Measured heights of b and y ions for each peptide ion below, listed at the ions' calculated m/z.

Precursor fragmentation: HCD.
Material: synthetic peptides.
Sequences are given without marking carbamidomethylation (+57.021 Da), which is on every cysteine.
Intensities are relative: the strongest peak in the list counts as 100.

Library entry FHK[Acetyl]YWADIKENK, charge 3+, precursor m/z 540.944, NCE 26
147.113;18 = y1
261.156;15 = y2
285.135;47 = b2
316.192;100 = y5 2+
373.706;6 = y6 2+
390.198;7 = y3
402.695;21 = b5 2+
438.214;7 = b6 2+
455.240;24 = b3
495.727;7 = b7 2+
518.293;24 = y4
583.796;23 = y9 2+
618.303;19 = b4
631.377;16 = y5
668.848;69 = y10 2+
680.838;7 = b10 2+
737.378;19 = y11 2+
746.404;34 = y6
804.383;17 = b5
817.441;17 = y7
990.447;34 = b7
1003.521;16 = y8
1103.531;7 = b8

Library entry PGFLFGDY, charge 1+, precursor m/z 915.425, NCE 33
155.081;31 = b2
182.081;4 = y1
297.108;7 = y2
302.150;100 = b3
354.130;2 = y3
415.234;29 = b4
501.198;5 = y4
562.302;8 = b5
614.282;2 = y5
619.324;3 = b6
734.351;9 = b7

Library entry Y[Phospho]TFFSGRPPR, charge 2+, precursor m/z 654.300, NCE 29
175.119;15 = y1
272.172;3 = y2
291.677;11 = y5 2+
335.193;47 = y6 2+
345.085;8 = b2
369.224;100 = y3
408.727;53 = y7 2+
482.262;57 = y8 2+
492.153;9 = b3
525.326;3 = y4
532.785;22 = y9 2+
582.347;13 = y5
639.221;4 = b4
669.379;17 = y6
939.376;84 = b7
1133.482;3 = b9

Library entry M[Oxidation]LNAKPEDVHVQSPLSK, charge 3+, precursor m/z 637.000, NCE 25
448.253;18 = y8 2+
497.788;100 = y9 2+
576.279;18 = b10 2+
625.814;9 = b11 2+
659.372;18 = y6
668.349;18 = y12 2+
758.441;18 = y7
824.936;9 = y15 2+
915.424;27 = b8

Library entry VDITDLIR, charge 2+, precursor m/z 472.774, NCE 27
175.119;7 = y1
215.103;40 = b2
288.203;4 = y2
328.187;6 = b3
365.727;7 = y6 2+
401.287;13 = y3
429.234;3 = b4
516.314;36 = y4
617.362;100 = y5
730.446;76 = y6
845.473;60 = y7